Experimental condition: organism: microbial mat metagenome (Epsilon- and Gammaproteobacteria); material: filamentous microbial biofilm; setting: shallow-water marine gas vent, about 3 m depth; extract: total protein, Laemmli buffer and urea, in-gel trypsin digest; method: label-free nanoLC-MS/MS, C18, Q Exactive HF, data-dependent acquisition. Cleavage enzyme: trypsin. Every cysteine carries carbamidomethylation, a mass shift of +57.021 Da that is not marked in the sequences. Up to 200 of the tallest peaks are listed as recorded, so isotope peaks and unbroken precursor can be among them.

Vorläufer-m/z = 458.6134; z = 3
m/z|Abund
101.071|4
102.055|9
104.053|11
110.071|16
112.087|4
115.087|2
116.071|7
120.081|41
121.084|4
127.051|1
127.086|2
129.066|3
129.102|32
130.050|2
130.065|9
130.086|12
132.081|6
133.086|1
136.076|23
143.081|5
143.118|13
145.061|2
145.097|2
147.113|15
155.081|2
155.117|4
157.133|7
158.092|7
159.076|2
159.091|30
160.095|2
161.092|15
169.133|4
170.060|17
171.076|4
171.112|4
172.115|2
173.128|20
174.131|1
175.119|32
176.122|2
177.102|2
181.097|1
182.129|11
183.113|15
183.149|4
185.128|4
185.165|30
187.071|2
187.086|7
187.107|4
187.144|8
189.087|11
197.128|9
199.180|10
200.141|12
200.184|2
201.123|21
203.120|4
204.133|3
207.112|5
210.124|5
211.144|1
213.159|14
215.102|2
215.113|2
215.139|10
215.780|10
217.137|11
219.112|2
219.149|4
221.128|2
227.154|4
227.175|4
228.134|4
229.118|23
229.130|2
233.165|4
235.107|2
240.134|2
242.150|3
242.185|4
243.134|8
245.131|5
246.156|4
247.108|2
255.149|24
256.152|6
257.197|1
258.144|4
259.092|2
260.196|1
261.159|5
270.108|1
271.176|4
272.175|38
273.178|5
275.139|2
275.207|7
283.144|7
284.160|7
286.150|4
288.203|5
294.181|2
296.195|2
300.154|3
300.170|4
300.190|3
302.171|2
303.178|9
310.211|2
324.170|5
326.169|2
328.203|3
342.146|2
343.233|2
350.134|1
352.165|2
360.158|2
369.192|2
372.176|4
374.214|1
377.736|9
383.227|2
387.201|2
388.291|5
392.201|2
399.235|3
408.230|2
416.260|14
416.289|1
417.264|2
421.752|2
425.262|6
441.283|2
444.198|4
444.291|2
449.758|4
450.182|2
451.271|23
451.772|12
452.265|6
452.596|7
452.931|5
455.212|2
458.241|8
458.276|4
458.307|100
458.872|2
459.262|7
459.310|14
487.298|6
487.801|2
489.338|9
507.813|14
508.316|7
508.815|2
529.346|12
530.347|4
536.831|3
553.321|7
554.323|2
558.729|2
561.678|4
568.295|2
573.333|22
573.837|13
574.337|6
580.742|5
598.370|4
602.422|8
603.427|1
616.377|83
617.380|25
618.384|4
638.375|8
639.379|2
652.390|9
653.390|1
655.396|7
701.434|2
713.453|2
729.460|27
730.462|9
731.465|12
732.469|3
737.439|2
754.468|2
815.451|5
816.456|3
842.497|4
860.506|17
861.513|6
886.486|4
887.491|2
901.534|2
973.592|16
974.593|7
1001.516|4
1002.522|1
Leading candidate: TSLVLEELTLKK, probability 90%
Calculated monoisotopic mass: 1372.8177 Da | Precursor mass error: +0.5 ppm | Share of listed intensity explained: 15% | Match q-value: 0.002 | Measured neutral mass: 1372.818 Da | Stretches of unproven order: T1-S2
Peak labels:
y1-18: 129.10
y7: 860.51
y8: 973.59
y1: 147.11
a2: 161.09
y6: 731.47
y1-17: 130.09
b2: 189.09
y4: 489.34
immonium E: 102.06
y5: 602.42
y8+i: 974.59
y2: 275.21
b3-18: 284.16
y8(2+): 487.30
y7+i: 861.51
y3: 388.29
b2-18: 171.08
y7-18: 842.50
y6+i: 732.47
y9(2+): 536.83
y7-18(2+): 421.75
y6-18: 713.45
b3: 302.17
y8(2+)+i: 487.80
b4-18: 383.23
y2-18: 257.20
y5+i: 603.43